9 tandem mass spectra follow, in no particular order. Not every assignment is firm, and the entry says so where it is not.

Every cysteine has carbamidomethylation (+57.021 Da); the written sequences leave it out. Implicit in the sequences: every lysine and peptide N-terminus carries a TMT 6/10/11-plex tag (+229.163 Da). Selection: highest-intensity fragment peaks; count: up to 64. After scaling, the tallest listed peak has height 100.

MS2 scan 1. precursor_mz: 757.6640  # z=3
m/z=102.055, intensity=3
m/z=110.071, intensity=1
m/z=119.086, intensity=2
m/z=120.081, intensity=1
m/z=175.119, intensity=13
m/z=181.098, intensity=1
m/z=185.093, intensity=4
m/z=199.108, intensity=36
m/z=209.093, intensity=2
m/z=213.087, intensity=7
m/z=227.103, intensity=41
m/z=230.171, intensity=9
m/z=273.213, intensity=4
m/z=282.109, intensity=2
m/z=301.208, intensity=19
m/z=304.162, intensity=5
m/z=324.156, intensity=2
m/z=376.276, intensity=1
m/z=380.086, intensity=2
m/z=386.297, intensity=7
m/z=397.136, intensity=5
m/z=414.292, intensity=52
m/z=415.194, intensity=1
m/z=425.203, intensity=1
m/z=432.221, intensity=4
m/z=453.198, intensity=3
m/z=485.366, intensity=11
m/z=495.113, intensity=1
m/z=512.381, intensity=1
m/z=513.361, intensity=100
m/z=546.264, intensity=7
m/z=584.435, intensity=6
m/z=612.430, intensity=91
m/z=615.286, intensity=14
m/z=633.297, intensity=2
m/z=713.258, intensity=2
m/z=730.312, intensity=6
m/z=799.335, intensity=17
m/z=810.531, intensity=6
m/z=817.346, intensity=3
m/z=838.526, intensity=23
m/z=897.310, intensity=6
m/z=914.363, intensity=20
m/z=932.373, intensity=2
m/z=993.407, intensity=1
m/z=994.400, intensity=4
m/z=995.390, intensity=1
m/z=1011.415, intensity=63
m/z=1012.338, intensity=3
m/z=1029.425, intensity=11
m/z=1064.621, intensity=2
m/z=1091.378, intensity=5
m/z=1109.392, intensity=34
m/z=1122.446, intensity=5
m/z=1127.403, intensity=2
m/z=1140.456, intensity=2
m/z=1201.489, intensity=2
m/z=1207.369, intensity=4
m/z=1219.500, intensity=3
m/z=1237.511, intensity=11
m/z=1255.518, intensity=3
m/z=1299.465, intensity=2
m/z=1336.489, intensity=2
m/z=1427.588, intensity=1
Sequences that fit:
1. ALVVPEPEPDS[+79.9663]DS[+79.9663]NQER 99%
Monoisotopic mass: 2269.9708 Da
Explained intensity: 75%
Observed mass: 2269.970 Da
Residues the ladder does not order: P5-E6, P7-E8, P9-D12
Marked peaks: 513.361: b3 | 612.430: b4 | 414.292: b2 | 227.103: internal PE | 199.108: internal PE-CO | 1109.392: y9-H3PO4 | 838.526: b6 | 301.208: b1 | 615.286: y5-H3PO4 | 175.119: y1 | 485.366: a3 | 230.171: cleaved tag | 546.264: y4 | 386.297: a2 | 213.087: internal PD | 584.435: a4 | 897.310: y7-H3PO4 | 730.312: y6-H3PO4 | 810.531: a6 | 304.162: y2 | 1207.369: y9 | 185.093: internal PD-CO | 273.213: a1 | 432.221: y3 | 453.198: internal PEPE | 1012.338: y8-H3PO4 | 102.055: imm. E | 209.093: internal PE-H2O | 324.156: internal PEP | 1064.621: b8 | 380.086: internal PDS[+79.9663] | 713.258: y5 | 495.113: internal PDS[+79.9663]D | 415.194: y3-NH3

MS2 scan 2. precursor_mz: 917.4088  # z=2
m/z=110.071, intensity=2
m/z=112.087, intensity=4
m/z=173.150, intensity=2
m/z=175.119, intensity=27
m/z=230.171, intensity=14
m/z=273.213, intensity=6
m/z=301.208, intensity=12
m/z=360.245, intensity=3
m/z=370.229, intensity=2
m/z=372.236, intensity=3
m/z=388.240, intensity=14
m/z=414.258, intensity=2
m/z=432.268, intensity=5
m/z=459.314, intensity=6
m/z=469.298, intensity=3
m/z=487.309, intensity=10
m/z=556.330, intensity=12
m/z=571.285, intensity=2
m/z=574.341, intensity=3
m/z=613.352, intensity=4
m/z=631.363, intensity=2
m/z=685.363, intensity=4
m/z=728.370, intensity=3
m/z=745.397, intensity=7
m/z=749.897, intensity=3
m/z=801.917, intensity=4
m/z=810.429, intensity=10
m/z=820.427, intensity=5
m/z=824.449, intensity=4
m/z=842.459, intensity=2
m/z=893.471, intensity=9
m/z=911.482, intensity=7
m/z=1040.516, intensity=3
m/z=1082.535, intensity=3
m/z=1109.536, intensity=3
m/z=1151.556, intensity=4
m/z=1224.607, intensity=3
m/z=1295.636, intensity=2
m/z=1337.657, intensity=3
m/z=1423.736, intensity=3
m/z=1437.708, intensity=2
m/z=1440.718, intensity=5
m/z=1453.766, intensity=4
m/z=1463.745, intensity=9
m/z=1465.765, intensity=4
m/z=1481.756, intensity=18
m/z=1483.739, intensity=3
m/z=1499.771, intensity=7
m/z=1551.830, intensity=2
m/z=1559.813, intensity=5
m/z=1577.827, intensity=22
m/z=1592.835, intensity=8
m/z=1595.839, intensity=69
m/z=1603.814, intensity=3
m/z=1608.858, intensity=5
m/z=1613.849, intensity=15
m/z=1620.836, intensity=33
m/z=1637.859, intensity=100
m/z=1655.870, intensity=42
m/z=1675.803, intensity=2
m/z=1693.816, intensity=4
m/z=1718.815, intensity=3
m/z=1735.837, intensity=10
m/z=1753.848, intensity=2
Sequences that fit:
1. ASVSGPNS[+79.9663]PSET[+79.9663]RR 60%
2. ASVSGPNS[+79.9663]PS[+79.9663]ETRR 25%
3. ASVS[+79.9663]GPNS[+79.9663]PSETRR 5%
Observed mass: 1832.803 Da
Marked peaks, taking the likeliest candidate: 175.119: y1 | 388.240: b2 | 230.171: cleaved tag | 301.208: b1 | 556.330: b4-H2O | 487.309: b3 | 911.482: b8-H3PO4 | 273.213: a1 | 459.314: a3 | 112.087: imm. R-NH3 | 613.352: b5-H2O | 824.449: b7-H2O | 1224.607: b11-H3PO4 | 574.341: b4 | 469.298: b3-H2O | 360.245: a2 | 414.258: y3-H3PO4 | 631.363: b5 | 370.229: b2-H2O | 842.459: b7

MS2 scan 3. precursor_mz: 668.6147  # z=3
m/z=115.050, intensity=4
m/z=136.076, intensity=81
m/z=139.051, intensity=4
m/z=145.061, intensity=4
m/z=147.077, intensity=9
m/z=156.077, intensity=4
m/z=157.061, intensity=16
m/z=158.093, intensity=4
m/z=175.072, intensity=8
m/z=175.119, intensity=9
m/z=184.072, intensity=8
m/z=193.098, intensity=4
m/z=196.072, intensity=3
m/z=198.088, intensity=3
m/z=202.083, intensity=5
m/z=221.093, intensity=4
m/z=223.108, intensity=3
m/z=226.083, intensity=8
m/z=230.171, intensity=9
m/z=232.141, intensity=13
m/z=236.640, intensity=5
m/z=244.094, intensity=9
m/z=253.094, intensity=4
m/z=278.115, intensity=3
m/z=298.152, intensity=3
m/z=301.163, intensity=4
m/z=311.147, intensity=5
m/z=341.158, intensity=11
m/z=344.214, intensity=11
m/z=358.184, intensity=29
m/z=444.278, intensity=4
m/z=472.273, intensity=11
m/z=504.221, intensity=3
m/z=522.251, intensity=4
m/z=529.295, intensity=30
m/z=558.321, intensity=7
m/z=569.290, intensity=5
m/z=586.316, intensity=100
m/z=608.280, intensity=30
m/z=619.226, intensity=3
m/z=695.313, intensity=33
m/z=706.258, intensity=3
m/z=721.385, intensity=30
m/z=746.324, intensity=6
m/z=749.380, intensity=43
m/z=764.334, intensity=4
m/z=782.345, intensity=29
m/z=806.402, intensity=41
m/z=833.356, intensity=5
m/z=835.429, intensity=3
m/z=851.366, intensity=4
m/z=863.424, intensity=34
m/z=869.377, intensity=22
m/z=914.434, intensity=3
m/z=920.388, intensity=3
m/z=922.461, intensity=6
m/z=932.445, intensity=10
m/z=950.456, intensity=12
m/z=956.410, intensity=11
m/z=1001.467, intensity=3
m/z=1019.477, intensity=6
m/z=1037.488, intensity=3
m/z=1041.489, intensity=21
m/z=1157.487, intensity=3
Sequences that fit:
1. NQGGYGGSSSSSSYGS[+79.9663]GR 99%
Monoisotopic mass: 2002.8221 Da
Explained intensity: 86%
Observed mass: 2002.822 Da
Residues the ladder does not order: Y14-S16
Marked peaks: 586.316: b4 | 136.076: imm. Y | 749.380: b5 | 806.402: b6 | 863.424: b7 | 695.313: y7-H3PO4 | 529.295: b3 | 721.385: a5 | 608.280: y6-H3PO4 | 358.184: y4-H3PO4 | 782.345: y8-H3PO4 | 869.377: y9-H3PO4 | 157.061: internal SS-H2O | 232.141: y2 | 950.456: b8 | 472.273: b2 | 344.214: b1 | 956.410: y10-H3PO4 | 932.445: b8-H2O | 230.171: cleaved tag | 147.077: internal SS-CO | 175.119: y1 | 175.072: internal SS | 184.072: internal GGS-H2O | 558.321: a4 | 922.461: a8 | 1019.477: b9-H2O | 569.290: b4-NH3 | 202.083: internal GGS | 115.050: internal GG | 145.061: internal GS | 158.093: y1-NH3 | 221.093: internal GY | 193.098: internal GY-CO | 301.163: y3-H3PO4 | 444.278: a2 | 706.258: y6 | 835.429: a7 | 619.226: y5 | 1157.487: y13-H3PO4 | 1037.488: b9 | 278.115: internal GGY

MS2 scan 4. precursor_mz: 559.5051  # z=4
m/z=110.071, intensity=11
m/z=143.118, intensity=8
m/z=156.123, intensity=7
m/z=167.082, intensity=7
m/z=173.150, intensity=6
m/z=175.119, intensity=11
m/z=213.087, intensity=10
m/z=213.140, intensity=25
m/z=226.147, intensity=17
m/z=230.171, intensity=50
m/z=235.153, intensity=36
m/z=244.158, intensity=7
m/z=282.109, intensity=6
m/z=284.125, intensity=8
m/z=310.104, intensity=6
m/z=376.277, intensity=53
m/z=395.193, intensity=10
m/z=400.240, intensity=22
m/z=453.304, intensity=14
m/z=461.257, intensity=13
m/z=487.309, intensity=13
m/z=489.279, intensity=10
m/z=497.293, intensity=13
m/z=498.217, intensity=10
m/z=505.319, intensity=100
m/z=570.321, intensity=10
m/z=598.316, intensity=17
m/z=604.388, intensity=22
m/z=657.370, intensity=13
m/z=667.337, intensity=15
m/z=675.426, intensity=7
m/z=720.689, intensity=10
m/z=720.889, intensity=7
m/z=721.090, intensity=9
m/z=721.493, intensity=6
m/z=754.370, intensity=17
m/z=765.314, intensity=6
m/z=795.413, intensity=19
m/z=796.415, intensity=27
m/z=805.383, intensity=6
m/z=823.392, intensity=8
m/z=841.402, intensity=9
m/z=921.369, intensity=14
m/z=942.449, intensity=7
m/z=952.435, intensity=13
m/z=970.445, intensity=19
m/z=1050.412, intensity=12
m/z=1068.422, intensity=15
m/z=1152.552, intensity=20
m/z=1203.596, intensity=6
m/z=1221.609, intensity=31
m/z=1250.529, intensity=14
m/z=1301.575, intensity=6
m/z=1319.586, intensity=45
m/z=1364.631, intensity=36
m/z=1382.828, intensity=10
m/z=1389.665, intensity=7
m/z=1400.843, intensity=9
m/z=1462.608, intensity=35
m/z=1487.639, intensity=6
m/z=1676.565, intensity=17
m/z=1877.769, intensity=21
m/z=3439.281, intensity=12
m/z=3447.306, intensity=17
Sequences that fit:
1. SSGHS[+79.9663]SSELS[+79.9663]PDAVEK 95%
Monoisotopic mass: 2233.9911 Da
Explained intensity: 44%
Observed mass: 2233.991 Da
Residues the ladder does not order: S1-G3, S6-E8, L9-D12
Marked peaks: 505.319: y2 | 376.277: y1 | 230.171: cleaved tag | 1462.608: b12-H3PO4 | 604.388: y3 | 970.445: b8-H3PO4 | 598.316: b4 | 754.370: b6-H3PO4 | 1068.422: b8 | 667.337: b5-H3PO4 | 921.369: b7-H2O | 1250.529: b10-H3PO4 | 461.257: b3 | 487.309: y2-H2O | 1050.412: b8-H2O | 110.071: imm. H | 570.321: a4 | 841.402: b7-H3PO4 | 284.125: internal PDA | 244.158: y2-H2O++ | 675.426: y4 | 765.314: b5

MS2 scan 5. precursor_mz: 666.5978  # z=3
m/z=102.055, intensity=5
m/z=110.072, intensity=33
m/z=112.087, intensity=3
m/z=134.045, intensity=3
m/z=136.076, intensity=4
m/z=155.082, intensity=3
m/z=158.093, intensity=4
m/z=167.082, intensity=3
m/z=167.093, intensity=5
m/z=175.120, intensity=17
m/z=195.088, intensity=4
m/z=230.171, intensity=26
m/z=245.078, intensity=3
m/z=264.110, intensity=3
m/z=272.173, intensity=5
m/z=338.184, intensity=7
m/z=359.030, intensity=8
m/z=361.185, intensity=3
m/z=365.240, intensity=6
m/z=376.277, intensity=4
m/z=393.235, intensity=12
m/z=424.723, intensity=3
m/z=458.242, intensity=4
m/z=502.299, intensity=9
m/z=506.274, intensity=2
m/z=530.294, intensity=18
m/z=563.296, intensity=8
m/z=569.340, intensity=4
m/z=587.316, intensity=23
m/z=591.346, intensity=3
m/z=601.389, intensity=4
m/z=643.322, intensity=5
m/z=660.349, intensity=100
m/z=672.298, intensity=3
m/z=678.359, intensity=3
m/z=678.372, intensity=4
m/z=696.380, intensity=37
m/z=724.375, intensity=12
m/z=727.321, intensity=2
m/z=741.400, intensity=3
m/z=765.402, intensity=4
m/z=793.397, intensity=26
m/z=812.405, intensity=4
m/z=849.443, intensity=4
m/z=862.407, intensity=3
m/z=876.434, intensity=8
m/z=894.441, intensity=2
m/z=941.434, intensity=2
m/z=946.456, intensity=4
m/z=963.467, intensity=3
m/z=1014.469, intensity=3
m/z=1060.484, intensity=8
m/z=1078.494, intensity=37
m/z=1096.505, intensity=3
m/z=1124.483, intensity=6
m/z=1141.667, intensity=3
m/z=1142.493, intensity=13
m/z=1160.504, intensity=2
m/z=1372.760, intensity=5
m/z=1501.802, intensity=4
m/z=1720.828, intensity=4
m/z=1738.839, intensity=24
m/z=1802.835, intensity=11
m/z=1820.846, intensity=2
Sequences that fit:
1. YHGHS[+79.9663]M[+15.9949]SDPGVS[+79.9663]YR 95%
Monoisotopic mass: 1996.7743 Da
Explained intensity: 63%
Observed mass: 1996.772 Da
Residues the ladder does not order: S5-S12
Marked peaks: 660.349: y6-H3PO4 | 696.380: a4 | 110.072: imm. H | 230.171: cleaved tag | 793.397: b5-H3PO4 | 587.316: b3 | 530.294: b2 | 175.120: y1 | 1142.493: b8-H3PO4 | 393.235: b1 | 724.375: b4 | 502.299: a2 | 563.296: y5-H3PO4 | 338.184: y2 | 365.240: a1 | 167.093: internal HG-CO | 195.088: internal HG | 136.076: imm. Y | 158.093: y1-NH3 | 862.407: y8-H3PO4 | 155.082: internal PG | 112.087: imm. R-NH3 | 506.274: y4-H3PO4

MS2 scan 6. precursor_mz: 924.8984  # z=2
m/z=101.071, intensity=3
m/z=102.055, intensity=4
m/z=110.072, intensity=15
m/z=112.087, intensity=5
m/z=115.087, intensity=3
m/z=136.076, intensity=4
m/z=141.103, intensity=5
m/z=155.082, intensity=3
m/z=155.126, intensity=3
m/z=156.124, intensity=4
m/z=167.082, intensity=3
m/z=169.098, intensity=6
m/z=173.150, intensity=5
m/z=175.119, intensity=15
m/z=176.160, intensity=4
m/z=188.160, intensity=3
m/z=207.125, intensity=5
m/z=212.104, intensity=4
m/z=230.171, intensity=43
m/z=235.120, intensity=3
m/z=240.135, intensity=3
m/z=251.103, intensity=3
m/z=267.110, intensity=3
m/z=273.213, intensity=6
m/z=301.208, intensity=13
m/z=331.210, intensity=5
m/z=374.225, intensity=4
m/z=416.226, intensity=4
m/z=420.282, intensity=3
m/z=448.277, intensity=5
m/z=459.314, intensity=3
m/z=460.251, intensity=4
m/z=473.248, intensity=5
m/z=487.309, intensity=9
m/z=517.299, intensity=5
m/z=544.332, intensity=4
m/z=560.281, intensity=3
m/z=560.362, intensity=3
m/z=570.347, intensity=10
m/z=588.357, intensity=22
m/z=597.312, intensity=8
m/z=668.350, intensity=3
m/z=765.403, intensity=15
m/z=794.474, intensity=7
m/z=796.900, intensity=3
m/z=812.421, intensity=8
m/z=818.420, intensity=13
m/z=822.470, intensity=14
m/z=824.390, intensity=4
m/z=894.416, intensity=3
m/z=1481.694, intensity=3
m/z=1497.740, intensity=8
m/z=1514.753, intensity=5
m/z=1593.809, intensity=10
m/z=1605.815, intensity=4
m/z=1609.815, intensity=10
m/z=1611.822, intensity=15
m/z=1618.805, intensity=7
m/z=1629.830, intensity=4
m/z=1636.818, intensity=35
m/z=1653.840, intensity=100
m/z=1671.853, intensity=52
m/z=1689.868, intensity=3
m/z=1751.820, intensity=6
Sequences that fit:
1. AFS[+79.9663]SRS[+79.9663]YTSGPGSR 45%
2. AFS[+79.9663]S[+79.9663]RSYTSGPGSR 30%
3. AFSS[+79.9663]RS[+79.9663]YTSGPGSR 10%
Observed mass: 1847.782 Da
Marked peaks, taking the likeliest candidate: 230.171: cleaved tag | 175.119: y1 | 301.208: b1 | 273.213: a1 | 448.277: b2 | 112.087: imm. R-NH3 | 473.248: y5 | 517.299: b3-H3PO4 | 136.076: imm. Y | 416.226: y4 | 824.390: y8 | 420.282: a2 | 560.281: y6

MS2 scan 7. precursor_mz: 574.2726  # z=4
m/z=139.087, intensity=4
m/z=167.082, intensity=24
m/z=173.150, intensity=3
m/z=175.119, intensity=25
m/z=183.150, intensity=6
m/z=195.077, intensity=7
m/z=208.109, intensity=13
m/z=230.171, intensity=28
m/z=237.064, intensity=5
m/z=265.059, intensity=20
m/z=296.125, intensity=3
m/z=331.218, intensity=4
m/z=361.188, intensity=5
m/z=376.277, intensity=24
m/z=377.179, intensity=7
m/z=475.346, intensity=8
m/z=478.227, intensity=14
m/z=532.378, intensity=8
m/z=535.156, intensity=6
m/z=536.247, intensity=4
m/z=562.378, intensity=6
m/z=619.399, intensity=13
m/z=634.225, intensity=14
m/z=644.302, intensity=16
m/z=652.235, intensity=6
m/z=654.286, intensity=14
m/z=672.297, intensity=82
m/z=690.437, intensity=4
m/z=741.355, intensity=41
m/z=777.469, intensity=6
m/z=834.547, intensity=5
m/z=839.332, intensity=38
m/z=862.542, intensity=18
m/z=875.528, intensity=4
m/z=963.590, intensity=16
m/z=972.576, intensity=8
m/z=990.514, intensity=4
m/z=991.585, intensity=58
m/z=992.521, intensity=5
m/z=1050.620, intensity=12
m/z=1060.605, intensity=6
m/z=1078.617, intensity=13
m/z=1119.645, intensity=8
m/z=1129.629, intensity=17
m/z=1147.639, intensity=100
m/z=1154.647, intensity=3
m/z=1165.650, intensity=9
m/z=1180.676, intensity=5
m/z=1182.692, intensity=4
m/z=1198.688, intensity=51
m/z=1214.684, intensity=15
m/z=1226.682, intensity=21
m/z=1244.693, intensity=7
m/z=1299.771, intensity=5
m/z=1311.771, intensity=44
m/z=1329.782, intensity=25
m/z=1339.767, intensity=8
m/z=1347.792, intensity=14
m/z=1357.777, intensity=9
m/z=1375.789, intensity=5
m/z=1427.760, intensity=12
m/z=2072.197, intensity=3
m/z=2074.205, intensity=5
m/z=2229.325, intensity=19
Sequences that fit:
1. TSSKESS[+79.9663]PIPS[+79.9663]PTSDR 95%
Monoisotopic mass: 2293.0646 Da
Explained intensity: 42%
Observed mass: 2293.061 Da
Residues the ladder does not order: S2-K4, S7-I9, P10-P12, S14-D15
Marked peaks: 1147.639: b7-H3PO4 | 991.585: b5 | 741.355: y7-H3PO4 | 839.332: y7 | 230.171: cleaved tag | 175.119: y1 | 862.542: b4 | 963.590: a5 | 644.302: y6-H3PO4 | 478.227: y4 | 1078.617: b6 | 1050.620: a6 | 1357.777: b9-H3PO4 | 377.179: y3 | 1244.693: b8-H3PO4 | 1060.605: b6-H2O | 834.547: a4 | 331.218: b1

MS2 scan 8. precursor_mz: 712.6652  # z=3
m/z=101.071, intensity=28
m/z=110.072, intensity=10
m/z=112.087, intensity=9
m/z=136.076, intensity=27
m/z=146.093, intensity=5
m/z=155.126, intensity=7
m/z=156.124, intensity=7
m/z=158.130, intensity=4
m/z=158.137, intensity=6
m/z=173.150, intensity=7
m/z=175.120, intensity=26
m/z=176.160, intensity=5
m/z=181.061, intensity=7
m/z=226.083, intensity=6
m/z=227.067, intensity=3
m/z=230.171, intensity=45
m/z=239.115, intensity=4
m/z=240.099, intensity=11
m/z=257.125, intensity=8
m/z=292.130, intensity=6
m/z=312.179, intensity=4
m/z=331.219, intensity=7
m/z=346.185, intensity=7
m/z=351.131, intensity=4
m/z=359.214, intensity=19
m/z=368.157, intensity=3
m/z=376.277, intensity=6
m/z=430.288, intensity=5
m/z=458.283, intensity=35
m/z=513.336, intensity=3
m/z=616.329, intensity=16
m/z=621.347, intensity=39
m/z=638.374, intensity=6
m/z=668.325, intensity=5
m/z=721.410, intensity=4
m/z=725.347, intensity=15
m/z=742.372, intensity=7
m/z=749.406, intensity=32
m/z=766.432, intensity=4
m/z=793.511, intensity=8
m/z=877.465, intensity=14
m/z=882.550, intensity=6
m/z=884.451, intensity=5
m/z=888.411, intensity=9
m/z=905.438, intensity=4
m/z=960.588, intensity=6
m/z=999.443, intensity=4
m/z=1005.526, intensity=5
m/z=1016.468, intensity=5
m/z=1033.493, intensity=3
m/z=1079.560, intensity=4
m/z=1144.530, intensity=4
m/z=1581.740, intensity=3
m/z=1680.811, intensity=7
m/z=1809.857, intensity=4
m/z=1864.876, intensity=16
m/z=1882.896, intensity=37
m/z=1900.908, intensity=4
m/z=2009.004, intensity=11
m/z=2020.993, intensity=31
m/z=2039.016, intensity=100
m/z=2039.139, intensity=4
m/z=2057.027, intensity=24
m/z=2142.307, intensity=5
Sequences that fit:
1. EVYQQQQYGS[+79.9663]GGRGNR 99%
Monoisotopic mass: 2134.9748 Da
Explained intensity: 43%
Observed mass: 2134.974 Da
Residues the ladder does not order: Q7-S10, G11-R13, G14-N15
Marked peaks: 230.171: cleaved tag | 621.347: b3 | 458.283: b2 | 749.406: b4 | 101.071: imm. Q | 136.076: imm. Y | 175.120: y1 | 359.214: b1 | 616.329: y6 | 877.465: b5 | 112.087: imm. R-NH3 | 742.372: y8-H3PO4 | 346.185: y3 | 331.219: a1 | 430.288: a2 | 1005.526: b6 | 905.438: y9-H3PO4 | 721.410: a4 | 1033.493: y10-H3PO4

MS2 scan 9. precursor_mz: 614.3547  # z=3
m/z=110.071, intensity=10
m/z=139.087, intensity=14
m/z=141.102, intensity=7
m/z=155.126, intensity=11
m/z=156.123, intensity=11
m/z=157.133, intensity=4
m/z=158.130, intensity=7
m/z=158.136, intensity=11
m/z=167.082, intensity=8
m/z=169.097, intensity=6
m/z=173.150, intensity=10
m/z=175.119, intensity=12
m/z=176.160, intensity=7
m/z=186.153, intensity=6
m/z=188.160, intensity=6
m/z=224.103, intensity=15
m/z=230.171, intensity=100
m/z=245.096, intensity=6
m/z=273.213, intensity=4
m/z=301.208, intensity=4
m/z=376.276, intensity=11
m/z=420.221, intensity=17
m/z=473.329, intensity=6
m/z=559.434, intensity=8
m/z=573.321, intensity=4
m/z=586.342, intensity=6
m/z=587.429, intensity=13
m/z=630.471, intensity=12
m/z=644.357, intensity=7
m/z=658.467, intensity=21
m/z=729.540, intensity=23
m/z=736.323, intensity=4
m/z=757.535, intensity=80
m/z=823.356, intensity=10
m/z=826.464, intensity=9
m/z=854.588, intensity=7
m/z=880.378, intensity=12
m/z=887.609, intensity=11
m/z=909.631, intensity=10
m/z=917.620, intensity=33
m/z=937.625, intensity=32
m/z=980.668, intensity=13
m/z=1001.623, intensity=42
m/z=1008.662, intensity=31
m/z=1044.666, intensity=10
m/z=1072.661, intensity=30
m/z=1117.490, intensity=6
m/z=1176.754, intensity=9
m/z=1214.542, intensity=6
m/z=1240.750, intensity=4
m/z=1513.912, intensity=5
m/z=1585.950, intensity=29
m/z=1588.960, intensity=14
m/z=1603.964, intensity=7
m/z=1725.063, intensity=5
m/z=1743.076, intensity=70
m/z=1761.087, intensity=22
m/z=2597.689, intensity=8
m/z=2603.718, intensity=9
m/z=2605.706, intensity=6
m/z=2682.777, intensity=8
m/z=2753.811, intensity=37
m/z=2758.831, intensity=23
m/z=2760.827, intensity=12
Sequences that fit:
1. AGGSAALS[+79.9663]PSKK 90%
Monoisotopic mass: 1840.0428 Da
Explained intensity: 17%
Observed mass: 1840.042 Da
Residues the ladder does not order: G2-A5, L7-S8, P9-K11
Marked peaks: 230.171: cleaved tag | 917.620: y4 | 376.276: y1 | 826.464: b8-H3PO4 | 644.357: b6 | 301.208: b1 | 273.213: a1 | 573.321: b5

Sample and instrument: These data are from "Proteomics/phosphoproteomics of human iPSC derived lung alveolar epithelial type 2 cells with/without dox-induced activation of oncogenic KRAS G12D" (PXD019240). In terms of species, the sample is from Homo sapiens. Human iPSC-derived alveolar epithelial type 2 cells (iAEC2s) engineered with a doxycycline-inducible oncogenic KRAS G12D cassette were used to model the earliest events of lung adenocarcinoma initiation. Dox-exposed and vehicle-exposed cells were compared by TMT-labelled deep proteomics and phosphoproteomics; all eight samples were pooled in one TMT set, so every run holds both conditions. Digestion protease: trypsin. Data were collected on Q Exactive HF-X. The peak lists were processed by MaxQuant, which moves fragments of known charge to their 1+ m/z.